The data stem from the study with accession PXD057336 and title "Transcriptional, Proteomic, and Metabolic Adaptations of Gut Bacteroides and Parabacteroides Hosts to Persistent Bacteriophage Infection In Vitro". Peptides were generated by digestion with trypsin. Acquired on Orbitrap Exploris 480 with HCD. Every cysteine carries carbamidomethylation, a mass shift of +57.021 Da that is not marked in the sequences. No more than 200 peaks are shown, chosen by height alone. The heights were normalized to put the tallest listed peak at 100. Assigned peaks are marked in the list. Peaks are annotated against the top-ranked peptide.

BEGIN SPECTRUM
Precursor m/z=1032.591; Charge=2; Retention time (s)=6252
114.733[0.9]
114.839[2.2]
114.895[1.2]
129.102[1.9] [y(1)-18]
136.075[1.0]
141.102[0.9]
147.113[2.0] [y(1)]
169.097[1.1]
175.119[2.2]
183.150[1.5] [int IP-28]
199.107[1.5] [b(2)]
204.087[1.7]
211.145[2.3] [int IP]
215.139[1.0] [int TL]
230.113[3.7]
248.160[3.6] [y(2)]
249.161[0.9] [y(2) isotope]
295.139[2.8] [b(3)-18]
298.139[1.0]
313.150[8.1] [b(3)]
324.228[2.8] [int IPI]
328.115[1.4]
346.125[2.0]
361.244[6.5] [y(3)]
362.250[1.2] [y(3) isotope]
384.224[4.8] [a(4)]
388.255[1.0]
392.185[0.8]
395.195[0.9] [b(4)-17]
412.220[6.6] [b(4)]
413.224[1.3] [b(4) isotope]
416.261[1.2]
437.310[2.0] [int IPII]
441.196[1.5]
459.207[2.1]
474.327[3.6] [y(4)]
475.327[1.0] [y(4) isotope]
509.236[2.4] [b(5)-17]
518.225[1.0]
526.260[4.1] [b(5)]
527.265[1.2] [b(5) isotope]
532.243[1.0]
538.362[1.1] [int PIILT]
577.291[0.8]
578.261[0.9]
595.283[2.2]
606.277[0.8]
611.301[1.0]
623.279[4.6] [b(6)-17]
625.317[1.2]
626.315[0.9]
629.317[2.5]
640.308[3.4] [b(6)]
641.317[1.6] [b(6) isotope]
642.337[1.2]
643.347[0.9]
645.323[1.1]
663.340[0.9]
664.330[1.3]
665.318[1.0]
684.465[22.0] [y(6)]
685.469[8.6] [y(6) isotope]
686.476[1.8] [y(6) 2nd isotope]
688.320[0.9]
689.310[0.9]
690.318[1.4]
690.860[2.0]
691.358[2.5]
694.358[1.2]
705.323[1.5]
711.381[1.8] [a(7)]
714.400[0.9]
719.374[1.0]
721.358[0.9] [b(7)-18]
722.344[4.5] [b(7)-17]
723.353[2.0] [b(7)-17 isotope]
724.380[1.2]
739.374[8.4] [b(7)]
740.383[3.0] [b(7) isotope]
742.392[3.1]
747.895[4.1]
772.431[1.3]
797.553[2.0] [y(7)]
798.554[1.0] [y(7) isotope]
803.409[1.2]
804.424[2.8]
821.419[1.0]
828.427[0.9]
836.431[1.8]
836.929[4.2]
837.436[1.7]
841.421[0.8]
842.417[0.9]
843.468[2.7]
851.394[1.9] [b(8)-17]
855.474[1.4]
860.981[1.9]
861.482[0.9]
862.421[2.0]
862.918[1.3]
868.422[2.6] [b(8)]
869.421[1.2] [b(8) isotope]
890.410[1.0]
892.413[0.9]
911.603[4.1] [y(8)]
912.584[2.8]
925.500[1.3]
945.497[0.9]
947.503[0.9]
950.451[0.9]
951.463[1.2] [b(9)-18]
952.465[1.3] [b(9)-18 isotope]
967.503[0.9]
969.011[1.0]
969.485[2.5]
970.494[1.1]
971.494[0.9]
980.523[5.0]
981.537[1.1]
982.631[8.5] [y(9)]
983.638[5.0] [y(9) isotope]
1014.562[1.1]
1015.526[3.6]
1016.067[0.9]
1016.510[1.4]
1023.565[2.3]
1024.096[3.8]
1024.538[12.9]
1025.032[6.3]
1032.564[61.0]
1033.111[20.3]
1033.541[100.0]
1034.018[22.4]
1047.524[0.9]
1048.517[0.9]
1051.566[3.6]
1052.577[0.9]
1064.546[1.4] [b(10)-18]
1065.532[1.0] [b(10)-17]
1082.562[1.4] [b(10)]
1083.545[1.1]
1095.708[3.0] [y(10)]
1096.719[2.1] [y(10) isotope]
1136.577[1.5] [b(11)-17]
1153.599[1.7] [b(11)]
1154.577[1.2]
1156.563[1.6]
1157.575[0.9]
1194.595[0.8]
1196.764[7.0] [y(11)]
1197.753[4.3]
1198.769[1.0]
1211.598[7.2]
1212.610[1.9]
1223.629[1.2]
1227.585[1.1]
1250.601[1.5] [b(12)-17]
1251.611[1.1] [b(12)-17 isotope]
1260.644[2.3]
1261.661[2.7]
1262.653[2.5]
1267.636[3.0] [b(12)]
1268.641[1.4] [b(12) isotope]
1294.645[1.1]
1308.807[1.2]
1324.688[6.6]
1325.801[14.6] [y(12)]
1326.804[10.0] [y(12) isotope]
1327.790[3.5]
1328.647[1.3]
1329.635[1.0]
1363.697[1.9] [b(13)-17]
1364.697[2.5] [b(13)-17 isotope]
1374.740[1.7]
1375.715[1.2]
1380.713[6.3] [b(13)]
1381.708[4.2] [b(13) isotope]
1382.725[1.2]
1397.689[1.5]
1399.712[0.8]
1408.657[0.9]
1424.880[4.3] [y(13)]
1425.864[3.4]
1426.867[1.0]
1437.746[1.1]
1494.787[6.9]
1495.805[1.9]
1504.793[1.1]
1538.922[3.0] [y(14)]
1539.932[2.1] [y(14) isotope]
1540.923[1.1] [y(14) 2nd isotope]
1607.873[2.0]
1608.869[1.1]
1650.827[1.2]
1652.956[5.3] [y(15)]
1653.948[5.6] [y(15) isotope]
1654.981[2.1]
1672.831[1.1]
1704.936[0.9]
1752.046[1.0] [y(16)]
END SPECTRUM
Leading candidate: PTNVNNVETLANIPIILTK (99%)
Chemical formula: C92H158N24O29
Cleavages seen: 16 of 18
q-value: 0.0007
Observed mass: 2063.167 Da
Residues the ladder does not order: P1-T2, P14-I15